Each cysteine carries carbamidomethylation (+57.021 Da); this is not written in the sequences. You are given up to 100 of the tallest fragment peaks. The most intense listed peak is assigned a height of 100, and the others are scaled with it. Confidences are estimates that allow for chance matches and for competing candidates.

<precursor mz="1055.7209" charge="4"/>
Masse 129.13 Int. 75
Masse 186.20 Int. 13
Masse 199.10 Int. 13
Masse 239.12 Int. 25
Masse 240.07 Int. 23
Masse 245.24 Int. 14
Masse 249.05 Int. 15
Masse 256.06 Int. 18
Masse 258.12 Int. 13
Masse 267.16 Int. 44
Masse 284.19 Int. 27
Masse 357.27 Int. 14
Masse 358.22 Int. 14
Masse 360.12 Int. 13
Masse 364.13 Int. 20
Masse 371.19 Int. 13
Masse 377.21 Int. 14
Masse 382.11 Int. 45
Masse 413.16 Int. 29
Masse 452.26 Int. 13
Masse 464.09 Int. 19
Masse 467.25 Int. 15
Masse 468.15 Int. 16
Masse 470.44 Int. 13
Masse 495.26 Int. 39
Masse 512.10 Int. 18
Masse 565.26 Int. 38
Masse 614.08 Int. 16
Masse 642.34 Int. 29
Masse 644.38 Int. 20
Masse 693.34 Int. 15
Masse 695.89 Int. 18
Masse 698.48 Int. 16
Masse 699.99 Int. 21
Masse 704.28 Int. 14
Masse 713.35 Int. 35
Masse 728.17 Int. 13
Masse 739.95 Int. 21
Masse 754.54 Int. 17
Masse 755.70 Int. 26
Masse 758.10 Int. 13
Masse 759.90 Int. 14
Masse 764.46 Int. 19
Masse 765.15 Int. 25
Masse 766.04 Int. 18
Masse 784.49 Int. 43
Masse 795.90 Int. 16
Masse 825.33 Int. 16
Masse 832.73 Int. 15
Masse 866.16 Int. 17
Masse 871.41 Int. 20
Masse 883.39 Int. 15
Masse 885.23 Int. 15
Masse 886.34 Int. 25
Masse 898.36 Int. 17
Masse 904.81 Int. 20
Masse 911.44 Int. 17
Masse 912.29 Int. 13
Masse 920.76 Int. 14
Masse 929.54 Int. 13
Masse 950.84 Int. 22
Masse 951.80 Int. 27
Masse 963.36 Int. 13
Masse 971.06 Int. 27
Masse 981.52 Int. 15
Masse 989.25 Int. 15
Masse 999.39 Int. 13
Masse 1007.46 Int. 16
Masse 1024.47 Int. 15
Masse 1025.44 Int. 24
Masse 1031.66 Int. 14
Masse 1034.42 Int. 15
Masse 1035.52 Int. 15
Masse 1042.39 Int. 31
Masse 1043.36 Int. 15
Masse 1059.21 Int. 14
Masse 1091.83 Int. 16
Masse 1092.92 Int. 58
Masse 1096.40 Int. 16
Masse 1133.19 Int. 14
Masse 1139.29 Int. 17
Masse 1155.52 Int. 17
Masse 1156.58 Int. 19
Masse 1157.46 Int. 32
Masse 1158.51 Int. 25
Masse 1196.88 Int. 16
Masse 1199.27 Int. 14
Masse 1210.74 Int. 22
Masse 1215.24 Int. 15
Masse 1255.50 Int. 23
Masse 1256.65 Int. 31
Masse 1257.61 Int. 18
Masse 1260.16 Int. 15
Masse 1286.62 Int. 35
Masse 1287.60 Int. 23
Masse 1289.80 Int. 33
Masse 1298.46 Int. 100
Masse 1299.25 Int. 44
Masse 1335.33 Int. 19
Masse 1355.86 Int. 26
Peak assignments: y3 (377.21); y4 (464.09); y5 (565.26); y6 (693.34); y8 (911.44); y9 (1025.44); y11 (1255.50); b2 (267.16); b3 (382.11); b4 (495.26); b5 (642.34); b6 (713.35); b6^2 (357.27); b7 (784.49); b8 (871.41); b10 (1042.39); b11 (1157.46); b12 (1286.62); b14^2 (764.46); y1-H2O (129.13); y9-H2O (1007.46); y23-H2O^2 (1289.80); b2-H2O (249.05); b3-H2O (364.13); b10-H2O (1024.47); a2 (239.12); y8 isotope (912.29); b10 isotope (1043.36); b11 isotope (1158.51); b12 isotope (1287.60)
Candidate peptides: {"HEDLFAASGNDEKLPWEVSDGEVSS(+79.97)GKTENSMQTSTEK": "30%", "HEDLFAASGNDEKLPWEVS(+79.97)DGEVSSGKTENSMQTSTEK": "30%", "HEDLFAASGNDEKLPWEVSDGEVS(+79.97)SGKTENSMQTSTEK": "25%", "HEDLFAASGNDEKLPWEVSDGEVSSGKT(+79.97)ENSMQTSTEK": "5%"}
The fragments leave the site open.
From protein: COPII coat assembly protein SEC16 (SEC16, P48415) | Protein positions: 465-502

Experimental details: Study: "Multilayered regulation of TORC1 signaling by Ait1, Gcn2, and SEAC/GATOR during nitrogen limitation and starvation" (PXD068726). The biological source of the sample is Saccharomyces cerevisiae. The study examines how the TORC1 regulators Ait1, Gcn2 and SEAC/GATOR tune TORC1 signalling in budding yeast as cells shift from glutamine to proline medium and then to complete nitrogen starvation. Phosphoproteomics, with total protein measured from the enrichment flow-through, is compared across mutant strains and nitrogen conditions. Proteins were digested with trypsin. Measurements were performed with Orbitrap Fusion Lumos as the instrument. Low-resolution MS/MS; allow 0.5 m/z on fragment masses.